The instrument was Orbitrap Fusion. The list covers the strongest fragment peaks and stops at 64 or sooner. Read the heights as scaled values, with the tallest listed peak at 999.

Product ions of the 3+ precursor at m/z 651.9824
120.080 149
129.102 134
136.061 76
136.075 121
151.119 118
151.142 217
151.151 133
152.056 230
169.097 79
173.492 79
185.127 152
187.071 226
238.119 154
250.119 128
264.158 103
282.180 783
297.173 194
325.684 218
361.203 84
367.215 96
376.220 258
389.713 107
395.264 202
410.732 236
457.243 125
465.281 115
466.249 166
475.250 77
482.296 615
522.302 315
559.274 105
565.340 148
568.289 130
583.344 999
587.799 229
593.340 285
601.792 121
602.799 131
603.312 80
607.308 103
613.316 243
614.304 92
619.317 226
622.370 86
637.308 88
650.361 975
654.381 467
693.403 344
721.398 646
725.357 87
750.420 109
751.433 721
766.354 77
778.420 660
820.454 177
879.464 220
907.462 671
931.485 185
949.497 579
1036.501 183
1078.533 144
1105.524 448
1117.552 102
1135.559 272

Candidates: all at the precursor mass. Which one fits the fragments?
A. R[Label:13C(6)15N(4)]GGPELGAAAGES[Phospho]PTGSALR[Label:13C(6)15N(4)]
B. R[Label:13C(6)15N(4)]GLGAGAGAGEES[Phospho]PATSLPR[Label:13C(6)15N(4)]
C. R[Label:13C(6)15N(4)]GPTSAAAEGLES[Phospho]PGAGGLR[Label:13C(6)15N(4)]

Option B. Matching the b and y ions to the spectrum gives 1 for A, 20 for B and 1 for C.

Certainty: 99%
Peak annotations: 169.097 [int(PA)], 185.127 [y1], 187.071 [int(GE)], 282.180 [y2], 297.173 [b7 2+], 325.684 [b8 2+], 361.203 [b9 2+], 367.215 [y7-H2O 2+], 376.220 [y7 2+], 389.713 [b10 2+], 395.264 [y3], 410.732 [y8-H3PO4 2+], 465.281 [b5], 475.250 [y9-H3PO4 2+], 482.296 [y4], 522.302 [b6], 565.340 [a7], 568.289 [y11-H3PO4 2+], 583.344 [y5], 593.340 [b7], 601.792 [b14-H3PO4 2+], 619.317 [parent-H3PO4 3+], 622.370 [a8], 637.308 [b15-H3PO4 2+], 650.361 [b8], 654.381 [y6], 693.403 [a9], 721.398 [b9], 750.420 [a10], 751.433 [y7], 778.420 [b10], 820.454 [y8-H3PO4], 879.464 [a11], 907.462 [b11], 949.497 [y9-H3PO4], 1036.501 [b12], 1078.533 [y10-H3PO4], 1105.524 [b13-H3PO4], 1135.559 [y11-H3PO4]